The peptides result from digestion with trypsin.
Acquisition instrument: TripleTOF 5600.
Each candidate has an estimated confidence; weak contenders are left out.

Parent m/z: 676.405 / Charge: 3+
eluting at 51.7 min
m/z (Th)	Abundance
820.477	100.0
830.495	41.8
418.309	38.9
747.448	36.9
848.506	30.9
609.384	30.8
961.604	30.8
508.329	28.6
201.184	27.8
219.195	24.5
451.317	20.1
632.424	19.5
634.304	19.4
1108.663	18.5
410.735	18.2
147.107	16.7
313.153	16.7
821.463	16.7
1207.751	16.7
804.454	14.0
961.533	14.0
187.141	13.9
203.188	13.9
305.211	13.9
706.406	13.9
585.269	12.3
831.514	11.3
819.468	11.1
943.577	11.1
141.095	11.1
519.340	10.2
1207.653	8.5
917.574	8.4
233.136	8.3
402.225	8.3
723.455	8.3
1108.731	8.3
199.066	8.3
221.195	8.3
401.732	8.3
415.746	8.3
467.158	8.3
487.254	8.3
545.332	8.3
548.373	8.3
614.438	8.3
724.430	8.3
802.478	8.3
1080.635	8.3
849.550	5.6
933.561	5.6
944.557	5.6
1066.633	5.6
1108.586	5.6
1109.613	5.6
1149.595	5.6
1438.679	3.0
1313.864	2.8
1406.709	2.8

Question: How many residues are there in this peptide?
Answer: Peptide length = 13 residues.

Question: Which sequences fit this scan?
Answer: [+304.2054]-LTLDTIFVPNTGK[+304.2054], probability 0.99

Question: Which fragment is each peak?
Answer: 451.32 [y1+]; 609.38 [y3+]; 820.48 [y5+]; 1066.63 [y7+]; 519.34 [b2+]; 632.42 [b3+]; 747.45 [b4+]; 848.51 [b5+]; 961.60 [b6+]; 1108.66 [b7+]; 706.41 [y4-NH3+]; 802.48 [y5-H2O+]; 401.73 [y5-H2O++]; 402.23 [y5-NH3++]; 830.50 [b5-H2O+]; 943.58 [b6-H2O+]; 305.21 [intact tag]